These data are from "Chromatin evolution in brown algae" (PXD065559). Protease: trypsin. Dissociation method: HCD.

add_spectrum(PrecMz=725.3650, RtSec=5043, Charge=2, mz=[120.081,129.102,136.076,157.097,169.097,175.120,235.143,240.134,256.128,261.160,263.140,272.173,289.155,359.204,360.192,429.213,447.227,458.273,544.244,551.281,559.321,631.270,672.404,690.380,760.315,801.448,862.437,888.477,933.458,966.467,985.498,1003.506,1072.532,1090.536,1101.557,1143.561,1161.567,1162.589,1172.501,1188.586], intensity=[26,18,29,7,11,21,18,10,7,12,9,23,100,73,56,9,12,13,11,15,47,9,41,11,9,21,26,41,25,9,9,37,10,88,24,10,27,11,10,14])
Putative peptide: (fo)-FLASDSEITVSPR - very likely
Chemical formula: C63H100N16O23 | Mass error: +0.5 ppm | Matched intensity: 73% | Protein match: Photosystem I reaction center subunit III (psaF, A0A6B7IL34) | Position in protein: 172-184 | Observed mass: 1448.715 Da
Fragment matches: b2 at 289.16, y10 at 1090.54, y3 at 359.20, b3 at 360.19, y5 at 559.32, y8 at 888.48, y6 at 672.40, y9 at 1003.51, y11 at 1161.57, immonium F at 120.08, y2 at 272.17, y1 at 175.12, y7 at 801.45, y4 at 458.27, a2 at 261.16, b4 at 447.23, b5-H2O at 544.24, y10-H2O at 1072.53, y11-H2O at 1143.56, b6-H2O at 631.27, b4-H2O at 429.21, b7-H2O at 760.32, y9-H2O at 985.50